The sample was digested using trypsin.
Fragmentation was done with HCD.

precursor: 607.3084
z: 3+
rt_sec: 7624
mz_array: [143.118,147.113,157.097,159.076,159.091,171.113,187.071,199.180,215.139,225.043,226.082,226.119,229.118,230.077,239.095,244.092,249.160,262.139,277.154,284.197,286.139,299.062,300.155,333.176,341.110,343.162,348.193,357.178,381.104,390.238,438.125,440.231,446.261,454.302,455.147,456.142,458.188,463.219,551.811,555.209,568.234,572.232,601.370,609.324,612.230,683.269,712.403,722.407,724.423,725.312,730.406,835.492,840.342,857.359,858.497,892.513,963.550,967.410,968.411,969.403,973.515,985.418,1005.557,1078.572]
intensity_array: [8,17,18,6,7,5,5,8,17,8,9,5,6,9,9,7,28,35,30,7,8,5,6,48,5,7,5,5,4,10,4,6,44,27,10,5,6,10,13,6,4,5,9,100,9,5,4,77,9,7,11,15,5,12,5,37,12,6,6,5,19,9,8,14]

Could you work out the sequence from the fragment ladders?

The precursor ion at m/z 607.3084 carries charge 3+, so its neutral mass is 1818.903 Da.

Reading from the C-terminal end, the y series starts at water plus a proton (19.018):
y1 147.113: +128.095 = K
y2 262.139: +115.026 = D
y3 333.176: +71.037 = A
y4 446.261: +113.085 = L/I
y5 609.324: +163.063 = Y
y6 722.407: +113.083 = L/I
y7 835.492: +113.085 = L/I
y8 892.513: +57.021 = G
y9 963.550: +71.037 = A
y10 1078.572: +115.022 = D
From the end of the y ladder to the whole peptide (MH+): 741.34 = residues left unassigned

The b ions, taken from the N-terminus, build up from a proton (1.007):
b ion 157.097: +156.090 = tentatively R, or G + V, order unknown
b ion 286.139: +129.042 = E
b ion 572.232: +286.093 = residues left unassigned
b ion 857.359: +285.127 = tentatively E + R, order unknown
b ion 985.418: +128.059 = tentatively Q, or A + G, order unknown

The complement of y 1078.572 lies 170.11 from b 572.232: tentatively A + V, or G + L/I, order unknown

Partial sequence: <gap 156.090>E<gap 286.093><gap 170.11>DAGLLYLADK. Any L could be I.

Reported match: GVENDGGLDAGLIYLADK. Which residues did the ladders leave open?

156.090 = GV (calculated 156.090)
286.093 = NDG (calculated 286.091)
170.11 = GL (calculated 170.106)
Peptide mass: 1818.900 Da (calculated).

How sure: secure, 99%
Assigned peaks: 609.324: y5, 722.407: y6, 333.176: y3, 446.261: y4, 892.513: y8, 262.139: y2, 277.154: internal IY, 249.160: internal IY-CO, 157.097: b2, 147.113: y1, 835.492: y7, 1078.572: y10, 963.550: y9, 857.359: b9, 463.219: internal YLAD, 390.238: internal LIY, 985.418: b11, 230.077: internal ND, 612.230: b7-NH3, 226.082: internal EN-H2O, 286.139: b3, 143.118: internal GL-CO, 343.162: internal VEN, 244.092: internal EN, 725.312: b8-NH3, 284.197: internal GLI, 555.209: b6-NH3, 300.155: internal LDA, 229.118: internal VE, 968.411: b11-H2O iso1, 967.410: b11-H2O, 159.076: internal DA-CO, 458.188: internal VEND, 357.178: internal GLDA, 171.113: internal GL, 840.342: b9-NH3, 348.193: internal YLA, 572.232: b6, 187.071: internal DA